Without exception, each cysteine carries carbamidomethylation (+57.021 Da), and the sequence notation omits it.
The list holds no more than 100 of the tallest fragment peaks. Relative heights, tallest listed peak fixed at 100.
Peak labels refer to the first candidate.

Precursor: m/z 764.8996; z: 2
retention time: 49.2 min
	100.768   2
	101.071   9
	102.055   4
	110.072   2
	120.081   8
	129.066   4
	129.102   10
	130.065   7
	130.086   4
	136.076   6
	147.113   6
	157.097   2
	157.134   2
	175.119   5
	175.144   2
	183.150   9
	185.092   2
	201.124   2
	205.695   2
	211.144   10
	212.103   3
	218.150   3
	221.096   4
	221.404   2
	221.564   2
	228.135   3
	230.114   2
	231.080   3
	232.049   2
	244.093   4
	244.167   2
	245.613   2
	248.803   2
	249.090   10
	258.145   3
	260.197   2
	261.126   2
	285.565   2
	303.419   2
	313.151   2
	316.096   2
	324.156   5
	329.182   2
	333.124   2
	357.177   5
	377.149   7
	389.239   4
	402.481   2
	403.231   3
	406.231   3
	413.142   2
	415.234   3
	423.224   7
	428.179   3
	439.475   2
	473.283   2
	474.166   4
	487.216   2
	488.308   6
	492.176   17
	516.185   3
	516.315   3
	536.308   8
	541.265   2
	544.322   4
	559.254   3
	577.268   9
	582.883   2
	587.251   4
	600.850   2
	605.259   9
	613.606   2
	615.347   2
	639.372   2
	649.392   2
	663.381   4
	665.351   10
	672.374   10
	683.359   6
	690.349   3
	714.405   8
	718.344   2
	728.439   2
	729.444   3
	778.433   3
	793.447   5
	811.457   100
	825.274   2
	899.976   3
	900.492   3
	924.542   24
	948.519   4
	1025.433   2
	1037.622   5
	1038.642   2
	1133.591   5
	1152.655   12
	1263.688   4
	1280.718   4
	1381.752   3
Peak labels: 147.113 y1+ | 389.239 y3+ | 488.308 y4+ | 714.405 y6+ | 811.457 y7+ | 406.231 y7++ | 924.542 y8+ | 1037.622 y9+ | 1152.655 y10+ | 1280.718 y11+ | 1381.752 y12+ | 249.090 b2+ | 377.149 b3+ | 492.176 b4+ | 605.259 b5+ | 718.344 b6+ | 129.102 y1-H2O+ | 130.086 y1-NH3+ | 258.145 y2-H2O+ | 793.447 y7-H2O+ | 1263.688 y11-NH3+ | 185.092 b2-CH4SO+ | 231.080 b2-H2O+ | 313.151 b3-CH4SO+ | 428.179 b4-CH4SO+ | 474.166 b4-H2O+ | 541.265 b5-CH4SO+ | 587.251 b5-H2O+ | 221.096 a2+ | 577.268 a5+ | 690.349 a6+ | 183.150 internal-LP-CO | 211.144 internal-LP | 212.103 internal-TQ-H2O | 230.114 internal-TQ | 244.093 internal-QD | 324.156 internal-PPE | 357.177 internal-QDI | 423.224 internal-PPEV | 536.308 internal-PPEVL | 665.351 internal-PPEVLE | 101.071 imm(Q) | 102.055 imm(E)
Peptide call: M[Oxidation]TQDILPPEVLEK
Posterior probability: 99%
Next best: n/a
Molecular formula: C67H113N15O23S; Matched intensity: 68%; Backbone bonds with an ion: 10 of 12; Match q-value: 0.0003; From protein: Putative short-chain type dehydrogenase/reductase Rv0148 (Rv0148, P96825); Location: 200-212; Protein's organism: Mycobacterium tuberculosis; Neutral mass: 1527.785 Da

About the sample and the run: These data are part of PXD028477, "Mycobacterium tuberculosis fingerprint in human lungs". The study's record names Homo sapiens and Mycobacterium tuberculosis H37Rv. Experimental condition: material: exhaled breath condensate; extract: total protein, trypsin digest. The digestion used trypsin. The instrument was Q Exactive HF-X.